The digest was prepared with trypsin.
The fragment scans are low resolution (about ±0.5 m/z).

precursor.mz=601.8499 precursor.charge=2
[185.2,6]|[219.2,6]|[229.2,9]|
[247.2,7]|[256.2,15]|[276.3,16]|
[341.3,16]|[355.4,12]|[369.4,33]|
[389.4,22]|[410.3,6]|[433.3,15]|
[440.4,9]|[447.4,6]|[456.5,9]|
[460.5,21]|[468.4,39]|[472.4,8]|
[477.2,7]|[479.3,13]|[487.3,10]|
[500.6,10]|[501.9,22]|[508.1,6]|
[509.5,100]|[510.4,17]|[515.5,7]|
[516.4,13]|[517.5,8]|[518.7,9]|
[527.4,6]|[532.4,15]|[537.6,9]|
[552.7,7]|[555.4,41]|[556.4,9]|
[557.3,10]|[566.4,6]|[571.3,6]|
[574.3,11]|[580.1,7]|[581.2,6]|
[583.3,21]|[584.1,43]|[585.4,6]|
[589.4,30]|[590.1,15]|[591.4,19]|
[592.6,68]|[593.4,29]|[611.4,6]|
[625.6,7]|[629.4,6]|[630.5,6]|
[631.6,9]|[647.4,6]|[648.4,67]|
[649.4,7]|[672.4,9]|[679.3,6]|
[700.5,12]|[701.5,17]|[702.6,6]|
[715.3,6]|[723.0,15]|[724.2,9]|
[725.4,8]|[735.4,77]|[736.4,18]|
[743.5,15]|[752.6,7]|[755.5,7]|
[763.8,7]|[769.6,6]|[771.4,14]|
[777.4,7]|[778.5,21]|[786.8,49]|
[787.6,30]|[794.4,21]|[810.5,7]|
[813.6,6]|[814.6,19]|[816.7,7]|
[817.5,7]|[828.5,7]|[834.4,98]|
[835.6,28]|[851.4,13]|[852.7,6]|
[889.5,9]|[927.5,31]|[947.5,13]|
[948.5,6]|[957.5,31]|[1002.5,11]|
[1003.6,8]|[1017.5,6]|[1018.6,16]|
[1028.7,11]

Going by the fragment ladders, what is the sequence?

At charge 2+, a precursor m/z of 601.8499 gives a neutral mass of 1201.685 Da.

y series, read from the C-terminus, starting from water plus a proton (19.018):
y2 276.3: +257.3 = possibly A + W, or E + K/Q, or R + T (order not shown)
y3 389.4: +113.1 = L/I
y4 460.5: +71.1 = A
y5 591.4: +130.9 = M
y6 648.4: +57.0 = G
y7 735.4: +87.0 = S
y8 834.4: +99.0 = V
y9 947.5: +113.1 = L/I
y10 1018.6: +71.1 = A
The whole peptide (MH+) lies 184.1 above the last y ion, matching possibly A + L/I, or P + S (order not shown)

b series, reading in from the N-terminus, initial value a proton (1.007):
b2 185.2: +184.2 = possibly A + L/I, or P + S (order not shown)
b3 256.2: +71.0 = A
b4 369.4: +113.2 = L/I
b5 468.4: +99.0 = V
b6 555.4: +87.0 = S
b8 743.5: +188.1 = possibly G + M, or S + T (order not shown)
b9 814.6: +71.1 = A
b10 927.5: +112.9 = L/I
b11 1028.7: +101.2 = T
Mass difference, last b ion to MH+ minus H2O: 156.0 = R

Result: {184.2}ALVSGMALTR, incomplete where a mass is shown. Read L as L or I.

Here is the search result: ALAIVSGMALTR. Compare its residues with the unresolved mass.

- AL: calculated 184.121, observed 184.2
Peptide mass: 1201.685 Da (calculated).

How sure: 99%
Fragment assignments:
y8+	834.4
y7+	735.4
prec-H2O++	592.6
y6+	648.4
b6+	555.4
b5+	468.4
b4+	369.4
b10+	927.5
y8+ 13C	835.6
y3+	389.4
y4+	460.5
b9+	814.6
y5+	591.4
y7+ 13C	736.4
y10+	1018.6
y2+	276.3
a4+	341.3
b8+	743.5
b3+	256.2
y9+	947.5
y5-NH3+	574.3
b11+	1028.7
b6+ 13C	556.4
a5+	440.4
b8-H2O+	725.4
y8-NH3+	817.5
y6+ 13C	649.4
y6-H2O+	630.5
y9+ 13C	948.5
a6+	527.4
b2+	185.2